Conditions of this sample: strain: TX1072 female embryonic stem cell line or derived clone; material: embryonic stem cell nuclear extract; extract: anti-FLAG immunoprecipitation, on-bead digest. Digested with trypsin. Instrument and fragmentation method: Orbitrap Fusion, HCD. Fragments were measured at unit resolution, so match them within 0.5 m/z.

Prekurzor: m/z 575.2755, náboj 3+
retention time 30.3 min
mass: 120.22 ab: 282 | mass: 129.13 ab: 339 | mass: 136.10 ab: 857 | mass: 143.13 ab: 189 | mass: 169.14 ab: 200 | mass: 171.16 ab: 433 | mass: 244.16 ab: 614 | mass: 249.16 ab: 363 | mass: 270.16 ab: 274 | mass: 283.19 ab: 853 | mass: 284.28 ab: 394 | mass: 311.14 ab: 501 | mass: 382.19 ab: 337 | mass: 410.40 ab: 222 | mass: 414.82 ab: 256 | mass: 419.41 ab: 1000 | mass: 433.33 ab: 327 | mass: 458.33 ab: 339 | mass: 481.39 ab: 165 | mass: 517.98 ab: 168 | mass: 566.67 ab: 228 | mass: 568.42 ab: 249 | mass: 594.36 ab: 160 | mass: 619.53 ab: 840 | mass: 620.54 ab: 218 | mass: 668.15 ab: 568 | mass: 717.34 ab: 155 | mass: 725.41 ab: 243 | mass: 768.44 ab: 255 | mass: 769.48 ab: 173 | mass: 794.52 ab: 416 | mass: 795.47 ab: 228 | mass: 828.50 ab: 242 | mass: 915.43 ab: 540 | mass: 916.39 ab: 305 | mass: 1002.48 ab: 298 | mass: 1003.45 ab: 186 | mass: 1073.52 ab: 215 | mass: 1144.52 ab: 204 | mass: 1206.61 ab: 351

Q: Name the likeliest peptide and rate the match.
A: FYAVVAASPTSCENHK
Match confidence: 0.99

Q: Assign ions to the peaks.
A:
- y6, 717.34
- y8, 915.43
- y8^2+, 458.33
- y9, 1002.48
- y10, 1073.52
- y11, 1144.52
- b2, 311.14
- b3, 382.19
- b4, 481.39
- y1-H2O, 129.13
- a2, 283.19
- Y immonium, 136.10
- y8 isotope, 916.39
- y9 isotope, 1003.45